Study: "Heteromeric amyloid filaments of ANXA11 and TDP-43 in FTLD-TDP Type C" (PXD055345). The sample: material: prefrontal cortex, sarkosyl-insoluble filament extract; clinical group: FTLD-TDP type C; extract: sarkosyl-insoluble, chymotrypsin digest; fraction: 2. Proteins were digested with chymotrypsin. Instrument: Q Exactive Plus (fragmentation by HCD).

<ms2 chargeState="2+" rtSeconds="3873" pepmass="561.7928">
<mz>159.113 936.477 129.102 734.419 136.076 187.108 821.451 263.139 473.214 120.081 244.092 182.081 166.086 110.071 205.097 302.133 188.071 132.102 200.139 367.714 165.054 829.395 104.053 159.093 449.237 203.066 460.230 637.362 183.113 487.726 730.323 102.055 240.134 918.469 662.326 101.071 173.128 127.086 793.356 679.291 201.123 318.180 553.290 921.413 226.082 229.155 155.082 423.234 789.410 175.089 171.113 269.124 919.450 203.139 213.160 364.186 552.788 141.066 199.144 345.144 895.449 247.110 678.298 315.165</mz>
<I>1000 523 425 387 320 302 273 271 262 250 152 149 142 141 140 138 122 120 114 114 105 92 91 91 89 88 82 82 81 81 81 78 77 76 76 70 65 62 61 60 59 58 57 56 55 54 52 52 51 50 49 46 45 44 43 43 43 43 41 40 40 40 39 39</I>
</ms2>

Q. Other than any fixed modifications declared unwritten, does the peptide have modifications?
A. No modification to report.

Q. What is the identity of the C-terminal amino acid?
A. Residue: phenylalanine (F).

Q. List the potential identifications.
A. SVDSPTLTRF
Reliability: near certain, 99%
Alternative assignments: none close

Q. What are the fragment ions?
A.
ion	m/z
y_1	166.09
y_3	423.23
y_5	637.36
y_6	734.42
y_6^2+	367.71
y_7	821.45
y_8	936.48
b_2	187.11
b_3	302.13
y_8-18	918.47
y_8-17	919.45
y_8-17^2+	460.23
a_2	159.11
p-18^2+	552.79
int. DS	203.07
imm. F	120.08
p-18^2+ 13C	553.29

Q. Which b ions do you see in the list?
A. b2 and b3.

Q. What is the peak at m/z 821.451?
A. The peak at m/z 821.451 belongs to y_7, i.e. the last 7 residues (SPTLTRF), charge 1+.

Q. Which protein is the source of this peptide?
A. Cytochrome b (MT-CYB, P00156), residues 169 to 178.